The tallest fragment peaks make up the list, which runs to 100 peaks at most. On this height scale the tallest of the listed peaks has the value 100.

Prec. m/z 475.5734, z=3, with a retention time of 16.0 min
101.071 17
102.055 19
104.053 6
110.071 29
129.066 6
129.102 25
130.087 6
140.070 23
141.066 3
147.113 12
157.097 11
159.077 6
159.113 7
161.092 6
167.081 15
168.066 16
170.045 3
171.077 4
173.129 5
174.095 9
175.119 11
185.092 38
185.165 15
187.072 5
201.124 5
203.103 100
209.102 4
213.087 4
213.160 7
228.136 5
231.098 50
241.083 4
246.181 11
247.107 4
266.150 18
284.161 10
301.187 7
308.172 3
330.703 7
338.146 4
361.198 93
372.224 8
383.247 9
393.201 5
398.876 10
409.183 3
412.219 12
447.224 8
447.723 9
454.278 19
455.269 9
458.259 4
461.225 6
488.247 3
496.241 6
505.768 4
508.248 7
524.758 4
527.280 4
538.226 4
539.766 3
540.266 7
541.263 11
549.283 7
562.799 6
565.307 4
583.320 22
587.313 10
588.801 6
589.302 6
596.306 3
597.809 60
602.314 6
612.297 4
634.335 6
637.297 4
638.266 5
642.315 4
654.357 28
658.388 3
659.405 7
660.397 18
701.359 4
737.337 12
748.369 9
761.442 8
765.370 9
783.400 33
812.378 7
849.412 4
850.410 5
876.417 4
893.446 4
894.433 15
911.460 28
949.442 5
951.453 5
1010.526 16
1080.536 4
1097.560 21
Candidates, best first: {"TEPSVQEAEAHVK": "very strong, 99%"}
Mods: none | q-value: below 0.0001 | Source protein: Probable endolytic peptidoglycan transglycosylase RlpA (rlpA, B2UQM0) | Order taken from the database: T1-E2, A10-H11
Assigned peaks:
101.071: Imm-Q
102.055: Imm-E
110.071: Imm-H
129.102: y1-H2O
130.087: y1-NH3
147.113: y1
157.097: internal PS-CO
167.081: internal PS-H2O
185.092: internal PS
203.103: a2
209.102: internal AH
213.087: b2-H2O
228.136: internal VQ
231.098: b2
246.181: y2
266.150: internal PSV-H2O
284.161: internal PSV
308.172: internal AHV
338.146: internal EAH
398.876: y11^3+
409.183: internal AEAH
412.219: internal PSVQ
447.224: y8-H2O^2+
447.723: y8-NH3^2+
454.278: y4
496.241: b5-H2O
505.768: y9^2+
541.263: internal PSVQE
549.283: y10^2+
565.307: y5-H2O
583.320: y5
588.801: y11-H2O^2+
589.302: y11-NH3^2+
597.809: y11^2+
612.297: internal PSVQEA
642.315: b6
654.357: y6
783.400: y7
893.446: y8-H2O
894.433: y8-NH3
911.460: y8
1010.526: y9
1080.536: y10-NH3
1097.560: y10

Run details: Organism(s): Akkermansia muciniphila ATCC BAA-835. Sample details: strain: MucT (ATCC BAA-835); material: cells; medium: basal medium; treatment: vehicle control; time: 21 h. The digest was prepared with trypsin. Spectra from Orbitrap Exploris 480, fragmentation method HCD.